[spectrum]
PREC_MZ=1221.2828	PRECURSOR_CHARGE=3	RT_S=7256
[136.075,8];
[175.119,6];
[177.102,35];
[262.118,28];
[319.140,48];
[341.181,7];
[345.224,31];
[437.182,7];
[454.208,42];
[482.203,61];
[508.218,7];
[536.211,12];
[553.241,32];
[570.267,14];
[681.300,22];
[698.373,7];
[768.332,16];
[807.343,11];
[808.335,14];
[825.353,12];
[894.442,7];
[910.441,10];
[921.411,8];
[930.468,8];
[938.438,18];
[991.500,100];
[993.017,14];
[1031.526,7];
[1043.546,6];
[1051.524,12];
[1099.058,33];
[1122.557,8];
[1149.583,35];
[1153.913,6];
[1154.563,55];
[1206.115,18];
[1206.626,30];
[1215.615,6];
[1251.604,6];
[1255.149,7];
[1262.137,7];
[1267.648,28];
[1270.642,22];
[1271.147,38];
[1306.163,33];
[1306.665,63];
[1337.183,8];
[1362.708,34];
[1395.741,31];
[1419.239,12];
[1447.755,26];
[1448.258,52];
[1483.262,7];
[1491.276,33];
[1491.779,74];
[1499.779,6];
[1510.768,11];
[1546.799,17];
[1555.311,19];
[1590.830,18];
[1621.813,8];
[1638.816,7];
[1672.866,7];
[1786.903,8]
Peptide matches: {"[Carbamidomethyl]-FGGYAQSGLLAEITPDKAFQDKLYPFTWDAVR": "more likely than not"}
Fragment assignments:
- 136.075: Imm-Y
- 175.119: y1
- 177.102: a1
- 262.118: b2
- 319.140: b3
- 341.181: int(PDK)
- 345.224: y3
- 454.208: a4
- 482.203: b4
- 553.241: b5
- 681.300: b6
- 698.373: y11++
- 768.332: b7
- 807.343: b8-H2O
- 825.353: b8
- 894.442: y7
- 910.441: a9
- 921.411: b9-NH3
- 930.468: b18-NH3++
- 938.438: b9
- 991.500: y8
- 993.017: y16++
- 1051.524: b10
- 1099.058: y18++
- 1122.557: b11
- 1149.583: y19++
- 1154.563: y9
- 1206.115: y20++
- 1206.626: y20++ isotope
- 1215.615: precursor-NH3+++
- 1251.604: b12
- 1262.137: y21-NH3++
- 1267.648: y10
- 1270.642: y21++
- 1271.147: y21++ isotope
- 1306.163: y22++
- 1306.665: y22++ isotope
- 1362.708: y23++
- 1395.741: y11
- 1419.239: y24++
- 1447.755: y25++
- 1448.258: y25++ isotope
- 1491.276: y26++
- 1491.779: y26++ isotope
- 1510.768: y12
- 1546.799: y27-NH3++
- 1555.311: y27++
- 1590.830: y28++
- 1621.813: y13-NH3
- 1638.816: y13

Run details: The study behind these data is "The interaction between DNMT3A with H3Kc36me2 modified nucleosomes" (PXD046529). The sample is from Homo sapiens. The sample: material: recombinant DNMT3A1 (1-427) in complex with H3Kc36me2 nucleosomes; treatment: EDC/sulfo-NHS cross-linking; extract: gel bands above DNMT3A1 1-427, tryptic digest. The proteins were cleaved with trypsin. Instrument = Orbitrap Fusion Lumos.